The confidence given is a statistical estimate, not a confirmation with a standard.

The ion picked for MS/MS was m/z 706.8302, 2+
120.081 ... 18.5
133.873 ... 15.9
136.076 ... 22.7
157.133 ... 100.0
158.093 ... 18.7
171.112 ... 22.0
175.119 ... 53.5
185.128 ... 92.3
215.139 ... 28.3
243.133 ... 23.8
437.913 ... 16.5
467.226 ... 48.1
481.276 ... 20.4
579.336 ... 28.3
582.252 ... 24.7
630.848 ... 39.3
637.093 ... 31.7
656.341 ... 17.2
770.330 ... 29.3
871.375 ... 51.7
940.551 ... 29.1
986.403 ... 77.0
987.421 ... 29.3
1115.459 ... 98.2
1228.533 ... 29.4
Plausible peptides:
#1 ALIEDTTSDYER (firm)
Modified residues: none | Monoisotopic mass: 1411.6467 Da | Mass error: -0.6 ppm | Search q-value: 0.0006
Peak identities:
- 136.08: immonium Y
- 157.13: a2+
- 158.09: y1-NH3+
- 175.12: y1+
- 185.13: b2+
- 215.14: internal IE-CO
- 243.13: internal IE
- 467.23: y3+
- 582.25: y4+
- 770.33: y6+
- 871.38: y7+
- 986.40: y8+
- 1115.46: y9+
- 1228.53: y10+

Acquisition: Photoaffinity probe (7.5 µM) labelling with UV crosslinking, then click chemistry to biotin-TAMRA. Streptavidin enrichment with on-bead trypsin/Lys-C digestion, or in-gel digestion. Nano-LC on a 50 cm C18 column, DDA on Q Exactive Plus/HF. Proteolytic enzyme: trypsin.